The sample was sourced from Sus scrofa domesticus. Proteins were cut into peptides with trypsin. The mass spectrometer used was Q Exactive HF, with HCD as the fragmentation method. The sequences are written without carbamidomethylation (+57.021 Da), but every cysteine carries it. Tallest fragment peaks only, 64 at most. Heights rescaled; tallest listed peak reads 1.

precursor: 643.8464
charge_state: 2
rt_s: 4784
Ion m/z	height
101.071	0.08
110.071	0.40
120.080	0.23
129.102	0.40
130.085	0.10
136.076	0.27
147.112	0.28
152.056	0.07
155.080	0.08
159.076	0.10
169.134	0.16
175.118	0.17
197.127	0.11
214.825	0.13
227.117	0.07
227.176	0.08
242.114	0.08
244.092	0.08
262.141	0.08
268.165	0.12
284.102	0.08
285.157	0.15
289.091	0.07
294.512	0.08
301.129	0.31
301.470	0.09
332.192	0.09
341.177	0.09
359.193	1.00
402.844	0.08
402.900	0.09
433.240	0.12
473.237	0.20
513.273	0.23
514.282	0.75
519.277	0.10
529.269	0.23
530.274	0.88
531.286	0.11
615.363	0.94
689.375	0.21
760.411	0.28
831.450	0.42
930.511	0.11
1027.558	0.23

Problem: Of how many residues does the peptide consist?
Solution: Its length is 13 residues.

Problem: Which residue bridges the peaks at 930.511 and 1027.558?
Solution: The difference is 97.047, which corresponds to proline (P), residue mass 97.053.

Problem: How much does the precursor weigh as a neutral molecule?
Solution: Taking the proton mass 1.00728 off the m/z and then multiplying by 2 gives 1285.678 Da.

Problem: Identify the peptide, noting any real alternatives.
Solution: GTTPVAAGLVMNR
Probability: 99%

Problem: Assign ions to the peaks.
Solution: {"y10²⁺": 514.282, "y8": 831.450, "y7": 760.411, "y10": 1027.558, "y6": 689.375, "y1": 175.118, "int(PVA)": 268.165, "y9": 930.511, "b2": 159.076, "y4": 519.277, "b3-H2O": 242.114}